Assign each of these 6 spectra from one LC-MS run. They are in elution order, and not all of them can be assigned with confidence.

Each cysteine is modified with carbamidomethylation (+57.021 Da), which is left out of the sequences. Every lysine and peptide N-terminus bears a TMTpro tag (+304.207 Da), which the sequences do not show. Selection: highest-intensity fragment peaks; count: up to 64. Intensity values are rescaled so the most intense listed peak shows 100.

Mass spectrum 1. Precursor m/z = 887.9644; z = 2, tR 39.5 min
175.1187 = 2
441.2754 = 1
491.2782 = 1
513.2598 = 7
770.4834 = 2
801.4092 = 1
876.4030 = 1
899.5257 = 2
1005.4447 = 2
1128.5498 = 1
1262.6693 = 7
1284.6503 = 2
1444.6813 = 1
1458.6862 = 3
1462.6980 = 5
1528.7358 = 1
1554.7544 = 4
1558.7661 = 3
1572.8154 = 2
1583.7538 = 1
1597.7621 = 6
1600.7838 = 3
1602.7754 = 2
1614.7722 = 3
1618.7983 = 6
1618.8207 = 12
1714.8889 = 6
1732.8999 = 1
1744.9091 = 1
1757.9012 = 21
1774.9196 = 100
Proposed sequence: ADFSEEYKR with a sodium ion in place of a proton (+21.982 Da) (unlocalised)
Match probability: 40%
Also possible: none of these (60%)
Fragment annotation:
  1774.9196 p
  1262.6693 y7
  513.2598 b2
  175.1187 y1
  770.4834 y3
  1005.4447 b6
  899.5257 y4
  876.4030 b5

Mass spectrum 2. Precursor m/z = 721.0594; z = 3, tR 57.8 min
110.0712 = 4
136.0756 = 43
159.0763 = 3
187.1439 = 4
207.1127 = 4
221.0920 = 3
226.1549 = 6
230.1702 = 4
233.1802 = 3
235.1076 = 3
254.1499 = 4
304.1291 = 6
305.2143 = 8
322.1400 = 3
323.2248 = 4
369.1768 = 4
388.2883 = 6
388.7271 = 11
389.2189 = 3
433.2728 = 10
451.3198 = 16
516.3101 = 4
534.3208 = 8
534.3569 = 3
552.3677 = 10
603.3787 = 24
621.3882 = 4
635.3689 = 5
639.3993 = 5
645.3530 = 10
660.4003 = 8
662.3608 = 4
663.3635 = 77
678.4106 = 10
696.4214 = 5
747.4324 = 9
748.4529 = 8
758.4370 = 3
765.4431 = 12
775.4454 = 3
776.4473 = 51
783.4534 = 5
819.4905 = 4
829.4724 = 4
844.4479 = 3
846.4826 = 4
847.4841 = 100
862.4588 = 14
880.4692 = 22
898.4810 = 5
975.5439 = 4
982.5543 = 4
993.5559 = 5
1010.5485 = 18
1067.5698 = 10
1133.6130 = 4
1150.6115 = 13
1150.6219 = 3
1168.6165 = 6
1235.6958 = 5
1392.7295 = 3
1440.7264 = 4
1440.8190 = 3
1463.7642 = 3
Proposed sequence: QTEIAYGTLDS(-h2o)GSTK
Match probability: 35%
Also possible: QTEIAYGTLDSGS(-h2o)TK (25%); QTEIAYGTLD(-h2o)SGSTK (25%); none of these (15%)
The doubt is over which residue is modified.
Fragment annotation (top candidate):
  847.4841 b5
  663.3635 b3
  776.4473 b4
  136.0756 Imm-Y
  880.4692 y6
  1010.5485 b6
  451.3198 y1
  862.4588 y6-H2O
  1150.6115 b8-H2O
  765.4431 y5
  1067.5698 b7
  433.2728 b1
  552.3677 y2
  678.4106 y4-H2O
  645.3530 b3-H2O
  747.4324 y5-H2O
  748.4529 a4
  534.3208 b2
  305.2143 tag ion
  304.1291 int YGT-H2O
  1168.6165 b8
  639.3993 y3
  696.4214 y4
  993.5559 y7
  635.3689 a3
  829.4724 b5-H2O
  1133.6130 y9-H2O
  516.3101 b2-H2O
  975.5439 y7-H2O
  621.3882 y3-H2O
  982.5543 a6
  819.4905 a5
  207.1127 int AY-CO
  322.1400 int YGT
  221.0920 int YG
  159.0763 int GT
  534.3569 y2-H2O
  758.4370 b4-H2O
  235.1076 int AY

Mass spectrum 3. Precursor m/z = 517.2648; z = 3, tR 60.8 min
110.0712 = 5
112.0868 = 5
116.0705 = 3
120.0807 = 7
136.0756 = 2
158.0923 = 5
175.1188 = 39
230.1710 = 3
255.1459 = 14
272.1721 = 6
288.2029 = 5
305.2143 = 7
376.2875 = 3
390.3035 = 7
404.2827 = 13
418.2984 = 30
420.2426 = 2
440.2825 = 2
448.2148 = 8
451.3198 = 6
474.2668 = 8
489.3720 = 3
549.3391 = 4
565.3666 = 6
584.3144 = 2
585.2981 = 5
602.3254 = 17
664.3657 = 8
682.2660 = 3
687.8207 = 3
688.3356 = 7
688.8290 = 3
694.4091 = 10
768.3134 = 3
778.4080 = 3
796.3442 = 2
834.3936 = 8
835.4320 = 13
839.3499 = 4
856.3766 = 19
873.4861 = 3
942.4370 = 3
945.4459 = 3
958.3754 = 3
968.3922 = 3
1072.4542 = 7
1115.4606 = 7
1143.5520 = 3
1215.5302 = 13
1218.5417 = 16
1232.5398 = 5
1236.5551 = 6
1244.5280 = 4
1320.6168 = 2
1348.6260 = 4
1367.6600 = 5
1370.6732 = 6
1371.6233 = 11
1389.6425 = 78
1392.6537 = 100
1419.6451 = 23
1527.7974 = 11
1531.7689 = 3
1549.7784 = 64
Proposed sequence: LFEASVETGDR with a sodium ion in place of a proton (+21.982 Da); the site is not settled
Match probability: 90%
Also possible: none close
Fragment annotation:
  1549.7784 p
  175.1188 y1
  418.2984 b1
  856.3766 y8
  694.4091 b3
  448.2148 y4
  120.0807 Imm-F
  305.2143 tag ion
  1115.4606 y10-NH3
  390.3035 a1
  565.3666 b2
  112.0868 Imm-R-NH3
  158.0923 y1-NH3
  839.3499 y8-NH3
  968.3922 y9-NH3
  768.3134 y7-NH3

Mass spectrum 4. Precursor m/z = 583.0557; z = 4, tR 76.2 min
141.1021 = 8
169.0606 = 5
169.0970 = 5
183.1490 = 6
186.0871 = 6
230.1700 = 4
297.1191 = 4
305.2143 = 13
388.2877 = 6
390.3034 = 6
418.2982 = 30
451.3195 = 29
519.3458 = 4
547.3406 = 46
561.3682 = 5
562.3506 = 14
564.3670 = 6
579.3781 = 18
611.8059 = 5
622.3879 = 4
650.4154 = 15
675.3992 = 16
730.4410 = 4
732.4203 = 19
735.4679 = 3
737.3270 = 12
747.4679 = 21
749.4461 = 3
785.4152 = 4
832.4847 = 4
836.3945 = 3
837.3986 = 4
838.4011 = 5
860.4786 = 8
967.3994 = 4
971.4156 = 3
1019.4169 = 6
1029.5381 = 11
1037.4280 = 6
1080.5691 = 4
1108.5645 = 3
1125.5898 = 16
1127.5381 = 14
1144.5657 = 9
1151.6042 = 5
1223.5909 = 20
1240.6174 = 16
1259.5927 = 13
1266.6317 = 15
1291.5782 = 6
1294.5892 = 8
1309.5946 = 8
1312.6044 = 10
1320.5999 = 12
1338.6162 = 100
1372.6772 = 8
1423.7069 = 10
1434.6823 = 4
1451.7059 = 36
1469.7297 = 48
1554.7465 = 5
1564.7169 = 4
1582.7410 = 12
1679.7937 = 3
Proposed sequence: LEQGQPIDDLMPAQK with a calcium ion in place of two protons (+37.947 Da); the site is not settled
Match probability: 90%
Also possible: none close
Fragment annotation:
  1338.6162 b9
  1469.7297 y10
  547.3406 b2
  1451.7059 b10
  418.2982 b1
  451.3195 y1
  747.4679 y4
  1223.5909 b8
  732.4203 b4
  579.3781 y2
  675.3992 b3
  650.4154 y3
  562.3506 y2-NH3
  1259.5927 y8
  305.2143 tag ion
  1582.7410 b11
  1320.5999 b9-H2O
  1423.7069 a10
  1372.6772 y9
  860.4786 b5
  141.1021 int PA-CO
  186.0871 int QG
  390.3034 a1
  561.3682 y2-H2O
  169.0970 int PA
  1554.7465 a11
  519.3458 a2
  1434.6823 b10-NH3
  1564.7169 b11-H2O
  730.4410 y4-NH3
  832.4847 a5
  1679.7937 b12

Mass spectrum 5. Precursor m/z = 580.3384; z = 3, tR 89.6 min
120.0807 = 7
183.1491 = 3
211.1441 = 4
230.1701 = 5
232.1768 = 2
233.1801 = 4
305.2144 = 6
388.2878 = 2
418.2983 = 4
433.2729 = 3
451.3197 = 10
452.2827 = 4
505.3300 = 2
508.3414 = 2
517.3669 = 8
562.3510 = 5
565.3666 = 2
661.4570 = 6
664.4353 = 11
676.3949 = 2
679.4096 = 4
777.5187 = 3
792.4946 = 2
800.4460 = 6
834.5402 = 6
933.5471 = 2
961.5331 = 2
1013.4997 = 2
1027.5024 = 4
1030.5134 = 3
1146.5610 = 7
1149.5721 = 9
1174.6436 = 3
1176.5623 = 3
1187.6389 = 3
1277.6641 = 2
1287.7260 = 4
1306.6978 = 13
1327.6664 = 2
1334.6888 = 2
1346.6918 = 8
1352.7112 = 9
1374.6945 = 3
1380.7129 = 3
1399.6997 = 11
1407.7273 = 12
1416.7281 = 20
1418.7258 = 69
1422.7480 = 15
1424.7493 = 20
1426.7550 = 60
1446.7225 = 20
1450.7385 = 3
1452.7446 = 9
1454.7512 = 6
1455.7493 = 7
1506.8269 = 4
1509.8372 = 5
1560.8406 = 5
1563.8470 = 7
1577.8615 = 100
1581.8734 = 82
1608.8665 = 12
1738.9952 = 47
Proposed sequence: FINLFPETK with a sodium ion in place of a proton (+21.982 Da); the site is not settled
Match probability: 40%
Also possible: none of these (60%)
Fragment annotation:
  1738.9952 p
  451.3197 y1
  120.0807 Imm-F
  305.2144 tag ion
  800.4460 y4
  679.4096 b3
  452.2827 b1
  1287.7260 y8
  1174.6436 y7
  1187.6389 b7
  792.4946 b4
  565.3666 b2

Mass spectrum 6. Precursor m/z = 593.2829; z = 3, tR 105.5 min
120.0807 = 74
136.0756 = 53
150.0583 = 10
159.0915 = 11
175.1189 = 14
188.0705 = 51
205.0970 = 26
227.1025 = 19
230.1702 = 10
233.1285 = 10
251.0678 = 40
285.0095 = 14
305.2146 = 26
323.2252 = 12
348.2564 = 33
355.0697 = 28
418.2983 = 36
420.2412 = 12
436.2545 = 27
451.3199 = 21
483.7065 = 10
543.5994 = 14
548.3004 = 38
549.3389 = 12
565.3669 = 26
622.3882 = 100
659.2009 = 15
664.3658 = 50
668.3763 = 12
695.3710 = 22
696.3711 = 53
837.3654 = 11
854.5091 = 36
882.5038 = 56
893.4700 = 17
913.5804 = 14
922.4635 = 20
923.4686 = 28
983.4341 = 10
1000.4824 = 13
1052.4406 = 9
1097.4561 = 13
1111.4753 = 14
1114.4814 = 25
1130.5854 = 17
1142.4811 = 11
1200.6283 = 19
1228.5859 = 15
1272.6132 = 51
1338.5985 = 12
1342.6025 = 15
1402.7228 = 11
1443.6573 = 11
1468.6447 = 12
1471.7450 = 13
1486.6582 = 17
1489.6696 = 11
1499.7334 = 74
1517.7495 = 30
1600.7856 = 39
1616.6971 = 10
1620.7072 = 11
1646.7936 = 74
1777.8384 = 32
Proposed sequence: MLDQTLLDLNEM with a calcium ion in place of two protons (+37.947 Da) (unlocalised)
Match probability: 90%
Also possible: none close
Fragment annotation:
  1499.7334 b10
  1272.6132 b8
  664.3658 b3
  1777.8384 p
  436.2545 b1
  305.2146 tag ion
  1114.4814 y9
  893.4700 b5
  659.2009 y5
  1471.7450 a10
  1097.4561 y9-NH3
  549.3389 b2
  150.0583 y1

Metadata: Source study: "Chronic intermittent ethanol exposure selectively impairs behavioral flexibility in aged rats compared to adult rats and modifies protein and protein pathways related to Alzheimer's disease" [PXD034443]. Species of origin: Rattus norvegicus. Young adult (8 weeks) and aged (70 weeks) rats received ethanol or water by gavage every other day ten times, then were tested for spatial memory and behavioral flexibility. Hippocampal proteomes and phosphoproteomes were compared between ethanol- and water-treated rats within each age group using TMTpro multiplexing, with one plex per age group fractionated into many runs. Conditions of this sample: material: hippocampus; time: aged (70 weeks old at start); tmt mix: ethanol gavage and water gavage rats; fraction: 22. enzyme=trypsin. The experiment used Q Exactive HF as its mass spectrometer.